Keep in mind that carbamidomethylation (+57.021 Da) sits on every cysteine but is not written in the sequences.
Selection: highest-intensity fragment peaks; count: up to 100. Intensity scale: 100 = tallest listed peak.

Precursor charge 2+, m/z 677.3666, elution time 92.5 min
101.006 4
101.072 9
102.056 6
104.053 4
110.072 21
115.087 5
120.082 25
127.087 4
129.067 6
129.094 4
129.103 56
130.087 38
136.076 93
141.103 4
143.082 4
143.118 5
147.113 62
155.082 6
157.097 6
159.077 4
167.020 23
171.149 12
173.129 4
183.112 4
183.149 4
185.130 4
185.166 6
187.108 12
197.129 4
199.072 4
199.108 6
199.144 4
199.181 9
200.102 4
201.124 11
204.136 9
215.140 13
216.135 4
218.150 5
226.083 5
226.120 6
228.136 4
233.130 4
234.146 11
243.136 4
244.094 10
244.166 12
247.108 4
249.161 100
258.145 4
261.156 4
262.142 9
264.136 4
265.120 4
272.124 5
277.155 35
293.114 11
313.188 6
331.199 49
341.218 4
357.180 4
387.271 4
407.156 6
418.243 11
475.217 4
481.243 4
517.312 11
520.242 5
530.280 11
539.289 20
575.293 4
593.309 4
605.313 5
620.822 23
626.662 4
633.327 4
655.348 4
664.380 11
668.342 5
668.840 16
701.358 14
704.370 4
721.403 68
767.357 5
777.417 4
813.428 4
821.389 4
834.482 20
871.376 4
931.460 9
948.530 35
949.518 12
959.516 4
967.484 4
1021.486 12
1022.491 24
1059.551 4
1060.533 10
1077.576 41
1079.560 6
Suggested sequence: LYENLGFVRDK - 99%
Molecular formula: C62H96N16O18
Precursor mass error: +7.2 ppm
Bonds covered: 10 of 10
From protein: N-alpha-acetyltransferase 30 (NAA30, Q147X3)
Measured neutral mass: 1352.719 Da
Ions assigned: 249.161: a(2), 136.076: imm Y, 721.403: y(6), 147.113: y(1), 129.103: y(1)-H2O, 1077.576: y(9), 130.087: y(1)-NH3, 277.155: b(2), 948.530: y(8), 120.082: imm F, 620.822: y(10)^2, 834.482: y(7), 539.289: y(9)^2, 530.280: y(9)-H2O^2, 664.380: y(5), 293.114: int YE, 517.312: y(4), 418.243: y(3), 244.094: int EN, 262.142: y(2), 102.056: imm E, 407.156: int YEN, 226.083: int EN-H2O, 520.242: b(4), 265.120: int YE-CO, 633.327: b(5), 704.370: y(6)-NH3, 357.180: int ENL, 228.136: int NL

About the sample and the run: Source species: Homo sapiens. Sample conditions: method: Q Exactive, LC-MS/MS. The sample was digested using trypsin. Fragment ions were generated by HCD.